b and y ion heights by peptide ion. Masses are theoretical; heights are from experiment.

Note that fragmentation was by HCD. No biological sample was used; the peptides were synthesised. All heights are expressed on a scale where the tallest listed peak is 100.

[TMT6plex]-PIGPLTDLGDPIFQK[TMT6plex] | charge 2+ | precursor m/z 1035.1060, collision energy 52
327.223 39 b1
376.276 74 y1
440.307 100 b2
497.328 93 b3
504.334 27 y2
594.381 6 b4
651.403 23 y3
707.465 12 b5
764.487 4 y4
808.513 3 b6
861.540 9 y5
923.540 23 b7
1093.646 2 b9
1208.672 2 b10

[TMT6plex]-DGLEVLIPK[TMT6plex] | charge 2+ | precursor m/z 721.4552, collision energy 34
345.197 11 b1
376.276 7 y1
402.219 5 b2
473.328 100 y2
515.303 10 b3
586.413 12 y3
644.345 24 b4
699.497 10 y4
743.414 27 b5
798.565 6 y5
856.498 37 b6
927.608 3 y6
969.582 30 b7
1097.713 2 y8

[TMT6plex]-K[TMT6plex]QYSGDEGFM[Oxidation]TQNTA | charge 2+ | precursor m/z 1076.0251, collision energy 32
191.103 9 y2
305.146 11 y3
433.204 9 y4
534.252 9 y5
587.428 43 b1
633.840 34 b7++
662.351 40 b8++
681.287 2 y6
715.487 25 b2
735.885 100 b9++
809.403 70 b10++
859.927 38 b11++
923.956 41 b12++
965.582 17 b4
980.977 48 b13++
1031.501 11 b14++
1137.630 61 b6
1266.673 23 b7
1323.694 18 b8
1470.763 28 b9
1617.798 7 b10
1718.846 1 b11

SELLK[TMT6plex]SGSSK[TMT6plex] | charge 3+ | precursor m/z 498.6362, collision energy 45
217.082 100 b2
330.166 10 b3
376.276 33 y1
463.308 30 y2
526.329 27 y6++
550.340 22 y3
582.871 10 y7++
607.361 26 y4
639.413 4 y8++
694.393 36 y5

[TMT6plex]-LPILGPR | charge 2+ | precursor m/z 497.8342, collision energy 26
175.119 9 y1
272.172 3 y2
326.711 2 y6++
329.193 4 y3
343.254 100 b1
442.277 3 y4
553.391 14 b3
555.361 2 y5
652.414 89 y6
666.475 25 b4
723.497 21 b5
820.549 2 b6

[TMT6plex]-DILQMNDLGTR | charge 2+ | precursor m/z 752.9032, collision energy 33
175.119 15 y1
333.188 6 y3
345.197 43 b1
446.272 100 y4
458.281 29 b2
571.365 31 b3
699.424 26 b4
806.383 9 y7
830.464 11 b5
934.441 10 y8
1047.525 17 y9
1059.534 62 b7
1160.609 24 y10
1172.618 7 b8
1229.640 5 b9
1330.687 7 b10

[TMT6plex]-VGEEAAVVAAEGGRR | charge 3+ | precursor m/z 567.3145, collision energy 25
175.119 46 y1
223.135 72 y4++
323.175 8 y6++
329.239 12 b1
358.694 22 y7++
408.228 19 y8++
445.263 22 y4
457.762 9 y9++
493.281 26 y10++
515.303 10 b3
528.799 42 y11++
574.306 18 y5
593.320 17 y12++
644.345 18 b4
645.343 31 y6
657.842 5 y13++
686.352 57 y14++
715.382 35 b5
716.380 40 y7
763.412 100 b14++
786.419 85 b6
815.448 19 y8
885.488 72 b7
984.556 18 b8
985.554 9 y10
1055.593 7 b9
1126.631 7 b10
1255.673 27 b11